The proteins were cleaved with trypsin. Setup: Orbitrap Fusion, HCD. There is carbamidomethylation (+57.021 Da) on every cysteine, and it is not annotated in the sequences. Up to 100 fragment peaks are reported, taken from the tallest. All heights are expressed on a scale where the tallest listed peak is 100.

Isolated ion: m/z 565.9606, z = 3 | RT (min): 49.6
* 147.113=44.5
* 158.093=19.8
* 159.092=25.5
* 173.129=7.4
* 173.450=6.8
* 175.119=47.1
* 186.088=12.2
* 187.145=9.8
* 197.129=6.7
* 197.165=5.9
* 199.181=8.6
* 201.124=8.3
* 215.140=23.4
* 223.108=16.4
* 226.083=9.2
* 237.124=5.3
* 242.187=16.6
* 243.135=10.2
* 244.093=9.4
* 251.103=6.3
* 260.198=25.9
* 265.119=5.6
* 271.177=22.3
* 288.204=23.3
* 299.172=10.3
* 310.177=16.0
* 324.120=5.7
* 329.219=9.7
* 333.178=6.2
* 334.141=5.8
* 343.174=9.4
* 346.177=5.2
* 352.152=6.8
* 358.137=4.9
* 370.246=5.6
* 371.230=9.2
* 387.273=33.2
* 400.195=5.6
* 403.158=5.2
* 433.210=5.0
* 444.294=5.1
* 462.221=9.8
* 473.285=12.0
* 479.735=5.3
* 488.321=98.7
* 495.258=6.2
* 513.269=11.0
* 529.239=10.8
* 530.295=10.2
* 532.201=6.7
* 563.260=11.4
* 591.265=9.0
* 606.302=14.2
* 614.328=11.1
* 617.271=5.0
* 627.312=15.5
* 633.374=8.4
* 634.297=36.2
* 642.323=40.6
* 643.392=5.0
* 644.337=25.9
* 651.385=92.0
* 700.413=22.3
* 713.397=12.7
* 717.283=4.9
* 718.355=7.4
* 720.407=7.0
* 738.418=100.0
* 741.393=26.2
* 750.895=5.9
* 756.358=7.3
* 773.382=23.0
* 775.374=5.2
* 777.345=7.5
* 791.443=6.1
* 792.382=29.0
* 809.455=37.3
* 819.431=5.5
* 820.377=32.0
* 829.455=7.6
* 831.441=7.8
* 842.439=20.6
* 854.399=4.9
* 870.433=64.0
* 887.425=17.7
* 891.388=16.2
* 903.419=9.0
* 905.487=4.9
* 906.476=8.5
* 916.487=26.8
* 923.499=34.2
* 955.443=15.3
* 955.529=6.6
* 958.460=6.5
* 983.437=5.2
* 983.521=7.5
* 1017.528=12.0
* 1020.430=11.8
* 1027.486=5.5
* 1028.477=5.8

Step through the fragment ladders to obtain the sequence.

The precursor's neutral mass is 1694.860 Da, given m/z 565.9606 and charge 3+.

y ladder, read from the C-terminal end, beginning with water plus a proton (19.018):
y1 175.119: +156.101 = R
y2 288.204: +113.085 = L/I
y3 387.273: +99.069 = V
y4 488.321: +101.048 = T
y5 651.385: +163.064 = Y
y6 738.418: +87.033 = S
y7 809.455: +71.037 = A
y8 923.499: +114.044 = N
The whole peptide (MH+) lies 772.37 above the last y ion, matching an unassigned stretch

b ladder (N-terminus first), start = proton (1.007):
b2 242.187: +241.180 = tentatively K + L/I, order unknown
b3 329.219: +87.032 = S
b5 530.295: +201.076 = tentatively N + S, order unknown
b6 644.337: +114.042 = N
b7 773.382: +129.045 = E
b8 887.425: +114.043 = N
b9 958.460: +71.035 = A

What the steps support is [gap 241.180]S[gap 201.076]NENASYTVLR; they leave the rest open. L stands for leucine or isoleucine, which have the same mass.

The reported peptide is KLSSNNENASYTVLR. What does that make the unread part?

241.180: KL, 241.179 by calculation
201.076: SN, 201.075 by calculation
Its calculated mass is 1694.859 Da, and the precursor gives 1694.860.

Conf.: high
Fragment assignments:
- 158.093: y1-NH3
- 173.129: int. LS-CO
- 175.119: y1
- 186.088: int. NA
- 201.124: int. LS
- 223.108: int. SY-CO
- 226.083: int. NE-H2O
- 237.124: int. YT-CO
- 242.187: b2
- 244.093: int. NE
- 251.103: int. SY
- 265.119: int. YT
- 271.177: y2-NH3
- 288.204: y2
- 329.219: b3
- 334.141: int. SYT-H2O
- 352.152: int. SYT
- 358.137: int. NNE
- 370.246: y3-NH3
- 387.273: y3
- 403.158: int. SSNN
- 479.735: b9²⁺
- 488.321: y4
- 513.269: b5-NH3
- 530.295: b5
- 627.312: b6-NH3
- 633.374: y5-H2O
- 644.337: b6
- 651.385: y5
- 720.407: y6-H2O
- 738.418: y6
- 756.358: b7-NH3
- 773.382: b7
- 791.443: y7-H2O
- 809.455: y7
- 887.425: b8
- 905.487: y8-H2O
- 906.476: y8-NH3
- 923.499: y8
- 958.460: b9
- 1027.486: b10-H2O
- 1028.477: b10-NH3
Likely co-fragmented peptide: RADEGIVELK, charge 2, m/z 565.31; its peaks: y1 147.113, y2 260.198, b3 343.174, b5 529.239, b6 642.323, b7 741.393, b8 870.433, b9 983.521